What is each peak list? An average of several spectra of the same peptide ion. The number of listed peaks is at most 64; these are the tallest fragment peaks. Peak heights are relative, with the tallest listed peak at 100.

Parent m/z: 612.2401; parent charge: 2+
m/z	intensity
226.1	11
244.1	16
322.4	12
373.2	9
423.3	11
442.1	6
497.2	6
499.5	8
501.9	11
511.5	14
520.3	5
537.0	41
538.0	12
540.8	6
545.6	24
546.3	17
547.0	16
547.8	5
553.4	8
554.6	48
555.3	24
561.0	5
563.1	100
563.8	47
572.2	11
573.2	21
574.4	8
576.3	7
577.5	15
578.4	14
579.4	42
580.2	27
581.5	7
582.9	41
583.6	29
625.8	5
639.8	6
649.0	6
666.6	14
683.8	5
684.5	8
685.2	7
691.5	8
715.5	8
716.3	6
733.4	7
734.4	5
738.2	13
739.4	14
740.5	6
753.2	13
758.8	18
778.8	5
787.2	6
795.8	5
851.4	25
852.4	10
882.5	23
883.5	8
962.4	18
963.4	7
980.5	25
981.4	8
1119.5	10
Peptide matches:
#1 NEES[Phospho]FNTFR, probability 99%
Molecular formula: C49H71N14O21P
Theoretical neutral mass: 1222.4656 Da
Bond coverage: 6 of 8
Source protein: Plasmepsin III (PMIII, Q8IM15)
Order not fixed by the main ion series: N1-E2, F8-R9
Peak identities:
322.4	y2
423.3	y3
537.0	y4
684.5	y5
851.4	y6
980.5	y7
244.1	b2
373.2	b3
520.3	y4-NH3
882.5	y7-H3PO4
962.4	y7-H2O
226.1	b2-H2O
563.1	precursor-H3PO4²⁺
538.0	y4 isotope
852.4	y6 isotope
883.5	y7-H3PO4 isotope
981.4	y7 isotope

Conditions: The sample was prepared from Plasmodium falciparum. Fragmentation used: CID. Fragments were measured at unit resolution, so match them within 0.5 m/z.